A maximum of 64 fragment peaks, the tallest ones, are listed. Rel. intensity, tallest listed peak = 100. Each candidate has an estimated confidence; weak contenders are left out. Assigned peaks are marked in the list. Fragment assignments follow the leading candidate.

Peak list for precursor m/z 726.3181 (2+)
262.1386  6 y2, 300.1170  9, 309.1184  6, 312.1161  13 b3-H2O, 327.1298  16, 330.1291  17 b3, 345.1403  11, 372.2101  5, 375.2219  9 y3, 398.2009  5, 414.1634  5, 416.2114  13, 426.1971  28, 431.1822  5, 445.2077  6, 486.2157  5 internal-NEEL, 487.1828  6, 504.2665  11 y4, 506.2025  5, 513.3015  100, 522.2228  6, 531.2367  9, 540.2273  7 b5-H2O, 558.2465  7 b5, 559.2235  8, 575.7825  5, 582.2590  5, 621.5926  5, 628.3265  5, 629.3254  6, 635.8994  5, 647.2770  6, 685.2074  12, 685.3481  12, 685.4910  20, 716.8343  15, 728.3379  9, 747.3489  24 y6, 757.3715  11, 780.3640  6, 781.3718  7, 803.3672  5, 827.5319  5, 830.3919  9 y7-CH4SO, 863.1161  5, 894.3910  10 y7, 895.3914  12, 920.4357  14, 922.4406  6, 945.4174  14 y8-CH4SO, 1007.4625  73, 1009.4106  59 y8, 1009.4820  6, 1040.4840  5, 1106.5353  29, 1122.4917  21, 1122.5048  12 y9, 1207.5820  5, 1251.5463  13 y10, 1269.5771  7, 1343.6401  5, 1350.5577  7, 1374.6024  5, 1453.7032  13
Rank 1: EAELDM[Oxidation]NEELDK
Chance of being right: 0.90
Mods: oxidation on M6
Calculated mass: 1450.6134 Da
Error: +5.7 ppm
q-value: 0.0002
From protein: Platelet-activating factor acetylhydrolase IB subunit beta (Pafah1b1, P63005)
Protein positions: 34-45
Protein's organism: Mus musculus
Neutral mass: 1450.622 Da

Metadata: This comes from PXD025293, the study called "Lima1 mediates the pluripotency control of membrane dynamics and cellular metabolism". The analysed material came from Mus musculus. Digest: trypsin. For these measurements the instrument was timsTOF Pro. Charge deconvolution was applied to those fragments whose charge was readable.